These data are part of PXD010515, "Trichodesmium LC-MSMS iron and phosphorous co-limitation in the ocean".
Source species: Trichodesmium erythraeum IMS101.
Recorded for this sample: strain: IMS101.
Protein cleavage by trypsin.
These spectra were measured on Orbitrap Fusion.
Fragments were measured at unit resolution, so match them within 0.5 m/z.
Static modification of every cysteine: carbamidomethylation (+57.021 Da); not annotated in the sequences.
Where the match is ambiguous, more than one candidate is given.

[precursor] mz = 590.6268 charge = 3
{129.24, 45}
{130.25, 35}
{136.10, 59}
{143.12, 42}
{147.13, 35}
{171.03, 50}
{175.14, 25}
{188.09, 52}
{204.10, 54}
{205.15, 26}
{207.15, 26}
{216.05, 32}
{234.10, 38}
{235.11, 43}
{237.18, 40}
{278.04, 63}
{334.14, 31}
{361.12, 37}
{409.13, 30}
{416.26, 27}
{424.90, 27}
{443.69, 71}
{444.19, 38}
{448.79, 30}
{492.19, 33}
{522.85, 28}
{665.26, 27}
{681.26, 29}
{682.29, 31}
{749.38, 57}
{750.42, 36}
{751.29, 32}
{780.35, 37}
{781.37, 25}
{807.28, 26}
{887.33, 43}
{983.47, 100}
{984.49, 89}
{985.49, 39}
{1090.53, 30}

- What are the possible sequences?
  NTYNFFPHGFELVGK [confident]

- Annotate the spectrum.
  {"136.10": "imm Y", "147.13": "y1", "188.09": "a2", "204.10": "y2", "216.05": "b2", "361.12": "b3-H2O", "416.26": "y4", "443.69": "y8^2", "492.19": "y9^2", "749.38": "y7", "750.42": "y7 isotope", "983.47": "y9"}

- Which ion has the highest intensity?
  m/z 983.47 corresponds to y9, i.e. the last 9 residues (PHGFELVGK), charge 1+.

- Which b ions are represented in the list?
  b2.

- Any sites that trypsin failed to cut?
  None present.

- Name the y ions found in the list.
  y1, y2, y4, y7, y8 and y9.